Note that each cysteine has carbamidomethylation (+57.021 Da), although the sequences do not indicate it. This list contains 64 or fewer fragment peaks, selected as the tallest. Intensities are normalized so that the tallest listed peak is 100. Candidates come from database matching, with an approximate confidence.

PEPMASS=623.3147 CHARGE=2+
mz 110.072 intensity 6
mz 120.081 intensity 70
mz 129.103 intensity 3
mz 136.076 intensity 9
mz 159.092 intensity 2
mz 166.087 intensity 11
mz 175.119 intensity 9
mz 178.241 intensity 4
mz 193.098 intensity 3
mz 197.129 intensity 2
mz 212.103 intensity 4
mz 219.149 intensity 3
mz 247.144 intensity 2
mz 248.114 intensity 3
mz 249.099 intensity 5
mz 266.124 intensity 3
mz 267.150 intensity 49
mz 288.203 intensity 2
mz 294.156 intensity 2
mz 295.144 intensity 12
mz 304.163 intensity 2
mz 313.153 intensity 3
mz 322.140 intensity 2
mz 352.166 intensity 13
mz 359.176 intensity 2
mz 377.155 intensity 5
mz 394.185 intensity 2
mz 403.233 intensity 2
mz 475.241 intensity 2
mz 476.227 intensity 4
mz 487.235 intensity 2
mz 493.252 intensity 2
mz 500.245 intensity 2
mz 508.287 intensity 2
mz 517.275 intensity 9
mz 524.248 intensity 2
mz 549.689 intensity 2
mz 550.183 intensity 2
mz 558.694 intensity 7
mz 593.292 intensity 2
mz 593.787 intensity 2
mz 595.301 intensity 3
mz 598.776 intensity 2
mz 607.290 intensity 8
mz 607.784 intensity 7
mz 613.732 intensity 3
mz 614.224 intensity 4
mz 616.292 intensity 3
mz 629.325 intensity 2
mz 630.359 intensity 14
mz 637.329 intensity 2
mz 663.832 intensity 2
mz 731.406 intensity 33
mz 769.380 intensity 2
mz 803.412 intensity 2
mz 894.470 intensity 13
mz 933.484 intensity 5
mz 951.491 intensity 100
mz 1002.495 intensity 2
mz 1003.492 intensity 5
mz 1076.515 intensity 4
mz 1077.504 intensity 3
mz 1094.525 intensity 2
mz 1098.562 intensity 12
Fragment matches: 120.081 immonium F, 136.076 immonium Y, 175.119 y1, 267.150 a2, 295.144 b2, 304.163 y2, 322.140 int GYT, 352.166 b3, 403.233 y3, 500.245 y4-NH3, 517.275 y4, 630.359 y5, 731.406 y6, 894.470 y7, 933.484 y8-H2O, 951.491 y8, 1098.562 y9
Candidates, best first:
1. FFGYTINVER	0.99
Molecular formula: C59H84N14O16
Monoisotopic mass: 1244.6190 Da
Error: -3.3 ppm
Explained intensity: 70%
Bond coverage: 9 of 9
Observed mass: 1244.615 Da

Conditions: organism=Moorella thermoacetica ATCC 39073. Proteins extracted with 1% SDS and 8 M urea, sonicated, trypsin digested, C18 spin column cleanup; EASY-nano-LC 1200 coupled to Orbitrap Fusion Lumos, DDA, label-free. Conditions of this sample: strain: ATCC 39073. The protein sample was treated with trypsin for digestion. MS instrument: Orbitrap Fusion Lumos | fragmentation: HCD.